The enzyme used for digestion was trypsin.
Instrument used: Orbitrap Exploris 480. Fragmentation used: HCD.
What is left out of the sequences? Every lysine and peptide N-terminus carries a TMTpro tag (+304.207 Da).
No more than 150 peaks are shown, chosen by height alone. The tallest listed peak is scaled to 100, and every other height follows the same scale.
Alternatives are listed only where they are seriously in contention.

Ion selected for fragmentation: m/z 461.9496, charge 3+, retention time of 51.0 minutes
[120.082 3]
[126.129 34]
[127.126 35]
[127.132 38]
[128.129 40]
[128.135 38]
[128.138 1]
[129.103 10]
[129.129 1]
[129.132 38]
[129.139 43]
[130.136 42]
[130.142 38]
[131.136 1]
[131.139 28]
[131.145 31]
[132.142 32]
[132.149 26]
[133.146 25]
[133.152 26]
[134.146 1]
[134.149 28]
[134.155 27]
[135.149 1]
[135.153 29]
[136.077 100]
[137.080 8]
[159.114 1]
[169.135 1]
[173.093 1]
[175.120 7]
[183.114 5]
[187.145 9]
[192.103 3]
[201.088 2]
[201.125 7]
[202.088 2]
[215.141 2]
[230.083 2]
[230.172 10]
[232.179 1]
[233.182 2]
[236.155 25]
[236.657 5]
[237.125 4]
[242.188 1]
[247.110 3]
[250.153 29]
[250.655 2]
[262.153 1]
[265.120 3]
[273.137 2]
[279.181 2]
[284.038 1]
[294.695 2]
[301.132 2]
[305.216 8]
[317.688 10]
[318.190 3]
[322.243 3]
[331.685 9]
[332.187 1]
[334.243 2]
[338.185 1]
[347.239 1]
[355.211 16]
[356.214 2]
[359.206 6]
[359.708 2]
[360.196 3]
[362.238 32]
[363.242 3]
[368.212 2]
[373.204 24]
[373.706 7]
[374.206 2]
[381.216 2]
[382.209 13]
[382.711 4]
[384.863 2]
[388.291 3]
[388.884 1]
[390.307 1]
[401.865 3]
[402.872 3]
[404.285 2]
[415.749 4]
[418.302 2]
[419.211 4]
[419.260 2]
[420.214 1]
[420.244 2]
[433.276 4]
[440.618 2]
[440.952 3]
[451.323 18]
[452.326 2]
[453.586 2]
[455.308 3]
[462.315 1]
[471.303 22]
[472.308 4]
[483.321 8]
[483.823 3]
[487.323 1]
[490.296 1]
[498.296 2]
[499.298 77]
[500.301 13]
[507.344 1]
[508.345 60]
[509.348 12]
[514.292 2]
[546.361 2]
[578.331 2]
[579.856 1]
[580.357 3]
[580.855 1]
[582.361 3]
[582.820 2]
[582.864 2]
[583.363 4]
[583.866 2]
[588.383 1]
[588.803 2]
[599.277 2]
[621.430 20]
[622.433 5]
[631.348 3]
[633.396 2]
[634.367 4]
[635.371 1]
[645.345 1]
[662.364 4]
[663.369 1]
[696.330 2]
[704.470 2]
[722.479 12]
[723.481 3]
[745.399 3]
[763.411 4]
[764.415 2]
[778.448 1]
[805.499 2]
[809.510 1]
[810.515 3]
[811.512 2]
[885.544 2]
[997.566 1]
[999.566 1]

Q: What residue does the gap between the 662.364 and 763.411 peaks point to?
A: The gap comes to 101.047. The residue that fits is threonine (T), residue mass 101.048.

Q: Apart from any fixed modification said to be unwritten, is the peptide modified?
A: No, there is none to report.

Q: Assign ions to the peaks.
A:
451.323: y1
508.345: y2
621.430: y3
722.479: y4
885.544: y5
362.238: b1
499.298: b2
250.153: b2^2
662.364: b3
331.685: b3^2
763.411: b4
382.209: b4^2
704.470: y4-18
745.399: b4-18
373.204: b4-18^2
334.243: a1
471.303: a2
634.367: a3
187.145: int. TI-28
215.141: int. TI
237.125: int. YT-28
247.110: int. YT-18
265.120: int. YT
273.137: int. HY-28
301.132: int. HY
136.077: Imm-Y
305.216: cleaved tag
126.129: tag reporter
127.126: tag reporter
127.132: tag reporter
128.129: tag reporter
128.135: tag reporter
128.138: tag reporter
129.129: tag reporter
129.132: tag reporter
129.139: tag reporter
130.136: tag reporter
130.142: tag reporter
131.136: tag reporter
131.139: tag reporter
131.145: tag reporter
132.142: tag reporter
132.149: tag reporter
133.146: tag reporter
133.152: tag reporter
134.146: tag reporter
134.149: tag reporter
134.155: tag reporter
135.149: tag reporter
135.153: tag reporter
137.080: Imm-Y 13C
250.655: b2^2 13C
332.187: b3^2 13C
363.242: b1 13C
373.706: b4-18^2 13C
374.206: b4-18^2 13C2
382.711: b4^2 13C
452.326: y1 13C
472.308: a2 13C
500.301: b2 13C
509.348: y2 13C
622.433: y3 13C
635.371: a3 13C
663.369: b3 13C
723.481: y4 13C
764.415: b4 13C

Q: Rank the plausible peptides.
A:
1) GHYTIGK	98%

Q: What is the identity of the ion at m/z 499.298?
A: The peak at m/z 499.298 belongs to b2, i.e. the first 2 residues (GH), charge 1+.

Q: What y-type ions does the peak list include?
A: y1, y2, y3, y4 and y5.

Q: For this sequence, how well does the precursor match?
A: Theoretical m/z = 461.9462, thus error = +7.4 ppm.

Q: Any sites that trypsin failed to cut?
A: Zero.